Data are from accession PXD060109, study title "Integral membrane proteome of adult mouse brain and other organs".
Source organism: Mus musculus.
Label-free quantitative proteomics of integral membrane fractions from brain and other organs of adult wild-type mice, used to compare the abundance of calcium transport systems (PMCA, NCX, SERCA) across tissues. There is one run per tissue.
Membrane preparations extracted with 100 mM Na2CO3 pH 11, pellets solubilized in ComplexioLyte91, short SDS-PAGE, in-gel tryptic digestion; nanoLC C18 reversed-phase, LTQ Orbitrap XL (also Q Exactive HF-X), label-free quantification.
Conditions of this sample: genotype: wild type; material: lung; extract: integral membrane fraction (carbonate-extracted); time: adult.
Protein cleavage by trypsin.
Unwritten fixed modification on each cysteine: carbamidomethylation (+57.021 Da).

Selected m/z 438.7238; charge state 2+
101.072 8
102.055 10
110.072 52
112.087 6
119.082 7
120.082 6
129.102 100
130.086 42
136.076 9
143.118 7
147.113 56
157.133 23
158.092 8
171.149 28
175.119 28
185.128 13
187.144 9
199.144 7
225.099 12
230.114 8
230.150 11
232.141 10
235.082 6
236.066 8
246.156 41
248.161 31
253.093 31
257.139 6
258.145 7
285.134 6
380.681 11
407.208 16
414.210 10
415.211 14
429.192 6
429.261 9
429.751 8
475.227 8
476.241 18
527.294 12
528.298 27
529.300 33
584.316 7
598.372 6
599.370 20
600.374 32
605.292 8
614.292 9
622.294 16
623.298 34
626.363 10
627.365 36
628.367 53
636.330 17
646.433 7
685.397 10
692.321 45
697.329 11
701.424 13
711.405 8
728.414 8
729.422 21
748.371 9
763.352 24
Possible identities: {"LASETEAR": "99%"}
Modified residues: none; Formula: C35H61N11O15; Calculated monoisotopic mass: 875.4349 Da; Error: -2.1 ppm; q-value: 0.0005; Protein match: ATP-binding cassette sub-family C member 5 (Abcc5, Q9R1X5); Location: 1148-1155; Species: Mus musculus; Order not shown by the fragments: T5-E6
Peak identities: 175.119 y1 | 246.156 y2 | 476.241 y4 | 605.292 y5 | 692.321 y6 | 763.352 y7 | 185.128 b2 | 158.092 y1-NH3 | 230.114 y4-NH3²⁺ | 157.133 a2 | 102.055 immonium E | 112.087 immonium R-NH3